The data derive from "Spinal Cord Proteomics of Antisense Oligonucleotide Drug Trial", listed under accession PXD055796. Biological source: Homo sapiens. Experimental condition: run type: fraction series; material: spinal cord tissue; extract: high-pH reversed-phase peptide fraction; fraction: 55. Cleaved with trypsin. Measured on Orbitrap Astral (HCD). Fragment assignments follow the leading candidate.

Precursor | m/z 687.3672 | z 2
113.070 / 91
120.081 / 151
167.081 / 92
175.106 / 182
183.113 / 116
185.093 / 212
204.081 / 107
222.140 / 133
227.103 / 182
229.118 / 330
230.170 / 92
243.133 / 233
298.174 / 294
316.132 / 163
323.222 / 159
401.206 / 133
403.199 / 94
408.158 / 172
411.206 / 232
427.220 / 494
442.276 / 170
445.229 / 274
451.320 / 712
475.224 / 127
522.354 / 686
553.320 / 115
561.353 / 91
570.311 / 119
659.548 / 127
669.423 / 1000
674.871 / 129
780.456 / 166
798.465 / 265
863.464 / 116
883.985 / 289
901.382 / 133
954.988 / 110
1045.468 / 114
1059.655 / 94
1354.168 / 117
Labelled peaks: [(451.320, "y1"), (522.354, "y2"), (669.423, "y3"), (798.465, "y4"), (445.229, "b4"), (780.456, "y4-H2O"), (185.093, "b2-H2O"), (298.174, "b3-H2O"), (427.220, "b4-H2O"), (175.106, "a2"), (243.133, "internal-LE"), (408.158, "internal-MEF"), (120.081, "F immonium")]
Call: TTLEMEFAK(tmtpro), 0.99
Mods: a TMTpro tag on K9; Chemical formula: C55[13C]7H101N11[15N]2O19S; Precursor error: -2.5 ppm; Matched intensity: 56%; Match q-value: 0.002; Protein: Rho GTPase-activating protein 45 (ARHGAP45, Q92619); Position in protein: 307-315; Residues whose order the peaks leave open: T1-E4